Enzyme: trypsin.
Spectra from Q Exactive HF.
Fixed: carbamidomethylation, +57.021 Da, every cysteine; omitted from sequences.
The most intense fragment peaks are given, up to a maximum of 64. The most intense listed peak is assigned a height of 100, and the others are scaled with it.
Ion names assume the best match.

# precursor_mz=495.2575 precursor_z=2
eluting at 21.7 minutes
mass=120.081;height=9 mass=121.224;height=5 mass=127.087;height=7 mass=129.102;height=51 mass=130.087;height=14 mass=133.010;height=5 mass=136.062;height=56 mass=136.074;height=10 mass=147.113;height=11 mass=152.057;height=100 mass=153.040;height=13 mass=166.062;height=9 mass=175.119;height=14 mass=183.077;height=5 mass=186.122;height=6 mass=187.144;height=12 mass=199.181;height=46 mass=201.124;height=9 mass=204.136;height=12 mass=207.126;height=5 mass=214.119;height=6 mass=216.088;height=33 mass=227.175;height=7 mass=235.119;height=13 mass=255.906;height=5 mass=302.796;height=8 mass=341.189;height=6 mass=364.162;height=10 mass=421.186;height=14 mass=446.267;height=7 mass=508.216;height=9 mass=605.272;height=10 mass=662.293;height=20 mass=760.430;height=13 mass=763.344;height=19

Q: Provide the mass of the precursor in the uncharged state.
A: It is 988.500 Da, since (m/z − 1.00728) × 2 gives that value.

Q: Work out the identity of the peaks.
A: {"y1-H2O": 129.102, "y1-NH3": 130.087, "y1": 147.113, "y2-H2O": 186.122, "a2": 199.181, "y2": 204.136, "b2": 227.175, "y3": 364.162, "y4": 421.186, "y5": 508.216, "y6": 605.272, "y7": 662.293, "y8": 763.344}

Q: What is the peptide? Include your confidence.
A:
- LITGPSGCGK | 99%

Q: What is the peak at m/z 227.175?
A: m/z 227.175 is identified as b2, representing the first 2 residues (LI), charge 1+.

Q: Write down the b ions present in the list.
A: b2.

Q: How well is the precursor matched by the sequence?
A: The error is -0.7 ppm, given a calculated m/z of 495.2579.